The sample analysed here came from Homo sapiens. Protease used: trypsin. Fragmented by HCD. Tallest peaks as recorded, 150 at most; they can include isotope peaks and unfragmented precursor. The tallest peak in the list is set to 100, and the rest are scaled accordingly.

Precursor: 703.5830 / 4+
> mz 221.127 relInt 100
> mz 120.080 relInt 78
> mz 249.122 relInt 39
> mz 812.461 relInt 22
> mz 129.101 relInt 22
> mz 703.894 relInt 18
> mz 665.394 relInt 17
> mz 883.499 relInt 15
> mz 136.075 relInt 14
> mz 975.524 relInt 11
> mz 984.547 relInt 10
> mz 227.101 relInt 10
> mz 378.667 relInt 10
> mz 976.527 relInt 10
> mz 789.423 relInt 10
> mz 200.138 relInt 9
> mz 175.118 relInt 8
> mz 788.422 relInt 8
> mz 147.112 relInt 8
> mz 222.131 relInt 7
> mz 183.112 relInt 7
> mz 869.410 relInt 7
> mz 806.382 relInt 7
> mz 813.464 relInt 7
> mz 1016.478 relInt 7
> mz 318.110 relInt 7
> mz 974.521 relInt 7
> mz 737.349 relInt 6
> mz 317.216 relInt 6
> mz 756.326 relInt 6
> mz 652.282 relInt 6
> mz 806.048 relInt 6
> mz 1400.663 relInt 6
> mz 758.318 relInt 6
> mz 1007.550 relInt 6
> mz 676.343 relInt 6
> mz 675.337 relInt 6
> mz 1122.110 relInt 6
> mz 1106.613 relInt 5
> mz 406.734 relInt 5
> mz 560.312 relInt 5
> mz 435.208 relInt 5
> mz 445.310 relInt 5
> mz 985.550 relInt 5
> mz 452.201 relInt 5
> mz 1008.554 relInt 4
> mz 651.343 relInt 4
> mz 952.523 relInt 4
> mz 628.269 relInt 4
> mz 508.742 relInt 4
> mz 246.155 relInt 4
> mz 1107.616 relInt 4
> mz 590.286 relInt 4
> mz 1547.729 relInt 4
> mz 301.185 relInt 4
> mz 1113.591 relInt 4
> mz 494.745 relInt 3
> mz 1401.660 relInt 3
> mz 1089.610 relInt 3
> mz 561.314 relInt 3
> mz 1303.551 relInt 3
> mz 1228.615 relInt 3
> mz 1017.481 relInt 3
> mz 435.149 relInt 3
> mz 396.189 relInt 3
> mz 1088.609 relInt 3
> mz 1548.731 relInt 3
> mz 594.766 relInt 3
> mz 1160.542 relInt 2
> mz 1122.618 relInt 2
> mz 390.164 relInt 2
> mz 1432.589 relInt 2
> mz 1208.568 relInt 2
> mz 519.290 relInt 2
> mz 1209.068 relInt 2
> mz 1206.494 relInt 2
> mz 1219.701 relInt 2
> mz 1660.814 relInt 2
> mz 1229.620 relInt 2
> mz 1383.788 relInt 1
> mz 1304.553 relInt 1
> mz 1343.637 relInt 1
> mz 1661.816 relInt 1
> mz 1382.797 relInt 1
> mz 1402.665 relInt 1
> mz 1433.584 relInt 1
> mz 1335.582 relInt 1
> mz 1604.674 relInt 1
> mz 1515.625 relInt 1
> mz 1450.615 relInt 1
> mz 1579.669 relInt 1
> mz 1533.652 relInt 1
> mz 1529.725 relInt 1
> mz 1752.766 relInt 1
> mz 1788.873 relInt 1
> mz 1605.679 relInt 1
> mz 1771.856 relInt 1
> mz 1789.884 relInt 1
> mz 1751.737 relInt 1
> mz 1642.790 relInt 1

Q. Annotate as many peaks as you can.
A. y1 +K 147.112 | y3 +GL 317.216 | y4 +K 445.310 | y6 +GY 665.394 | y7 +F 812.461 | y7++ 406.734 | y8 +A 883.499 | y9 +T 984.547 | y10 +E 1113.591 | y11 +D 1228.615 | y12 +D 1343.637 | y13 +G 1400.663 | y14 +F 1547.729 | y15 +L 1660.814 | y16 +Q 1788.873 | y21++ 1208.568 | y21+++ 806.048 | b2 +TF 249.122 | b3 +F 396.189 | y1-H2O 129.101 | y14-H2O 1529.725 | y15-H2O 1642.790 | y16-NH3 1771.856 | a2 221.127 | PE internal 227.101 | PEY internal 390.164 | FGDD internal 435.149 | PEYTH internal 628.269 | PEYTHQ internal 756.326 | imm F 120.080 | imm Y 136.075 | a2 13C 222.131 | y21+++ 13C 806.382 | y7 13C 813.464 | y9 13C 985.550 | y21++ 13C 1209.068 | y11 13C 1229.620 | y13 13C 1401.660 | y13 13C2 1402.665 | y14 13C 1548.731 | y15 13C 1661.816 | y16 13C 1789.884

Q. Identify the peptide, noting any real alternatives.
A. TFFPEYTHQLFGDDETAFGYKGLK
Reliability: almost certain

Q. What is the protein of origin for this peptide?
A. Histone acetyltransferase type B catalytic subunit (HAT1, O14929), residues 50 to 73.

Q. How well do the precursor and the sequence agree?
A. Using the theoretical m/z of 703.5880, one obtains an error of -7.1 ppm.